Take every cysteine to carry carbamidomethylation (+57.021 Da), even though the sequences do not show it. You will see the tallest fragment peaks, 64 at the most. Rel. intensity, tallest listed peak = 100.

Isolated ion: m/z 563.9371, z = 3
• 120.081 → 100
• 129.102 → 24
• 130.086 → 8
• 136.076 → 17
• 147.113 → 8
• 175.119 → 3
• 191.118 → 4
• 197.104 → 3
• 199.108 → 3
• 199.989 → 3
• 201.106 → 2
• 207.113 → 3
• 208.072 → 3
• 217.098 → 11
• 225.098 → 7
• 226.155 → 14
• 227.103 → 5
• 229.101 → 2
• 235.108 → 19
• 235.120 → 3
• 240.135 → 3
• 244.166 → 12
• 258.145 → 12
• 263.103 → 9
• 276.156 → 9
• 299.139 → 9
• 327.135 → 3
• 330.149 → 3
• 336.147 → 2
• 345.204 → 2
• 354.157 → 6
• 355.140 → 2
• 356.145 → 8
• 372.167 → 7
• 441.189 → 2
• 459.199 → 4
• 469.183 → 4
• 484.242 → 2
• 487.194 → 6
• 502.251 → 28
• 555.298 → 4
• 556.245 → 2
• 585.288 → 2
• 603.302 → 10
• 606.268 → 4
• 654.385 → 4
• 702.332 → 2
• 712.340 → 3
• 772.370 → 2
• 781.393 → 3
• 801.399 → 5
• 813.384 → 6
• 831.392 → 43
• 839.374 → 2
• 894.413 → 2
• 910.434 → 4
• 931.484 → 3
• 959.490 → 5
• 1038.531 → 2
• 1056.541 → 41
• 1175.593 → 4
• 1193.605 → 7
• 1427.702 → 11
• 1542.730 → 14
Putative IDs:
* FDFSHPKPMTPEEK: 99%
Mods: none; Formula: C77H112N18O23S; Calculated monoisotopic mass: 1688.7868 Da; Mass error: +1.6 ppm; Share of listed intensity explained: 78%; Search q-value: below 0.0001; Precursor neutral mass: 1688.789 Da
Peaks accounted for: [(120.081, "Imm-F"), (129.102, "y(1)-H2O"), (130.086, "y(1)-NH3"), (147.113, "y(1)"), (197.104, "internal SH-CO"), (199.108, "internal TP"), (201.106, "internal PM-CO"), (225.098, "internal SH"), (226.155, "internal PK"), (227.103, "internal PE"), (229.101, "internal PM"), (235.108, "a(2)"), (235.120, "internal HP"), (258.145, "y(2)-H2O"), (263.103, "b(2)"), (276.156, "y(2)"), (330.149, "internal PMT"), (354.157, "internal FSH-H2O"), (356.145, "internal PEE"), (372.167, "internal FSH"), (484.242, "y(4)-H2O"), (487.194, "internal DFSH"), (502.251, "y(4)"), (555.298, "internal PKPMT"), (556.245, "internal PMTPE"), (585.288, "y(5)-H2O"), (603.302, "y(5)"), (813.384, "y(7)-H2O"), (831.392, "y(7)"), (959.490, "y(8)"), (1038.531, "y(9)-H2O"), (1056.541, "y(9)"), (1175.593, "y(10)-H2O"), (1193.605, "y(10)"), (1427.702, "y(12)"), (1542.730, "y(13)")]

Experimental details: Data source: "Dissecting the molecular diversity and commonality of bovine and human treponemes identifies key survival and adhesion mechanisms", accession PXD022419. The sample: organism: Treponema phagedenis; material: cell pellet. The proteins were cleaved with trypsin. Run on Q Exactive.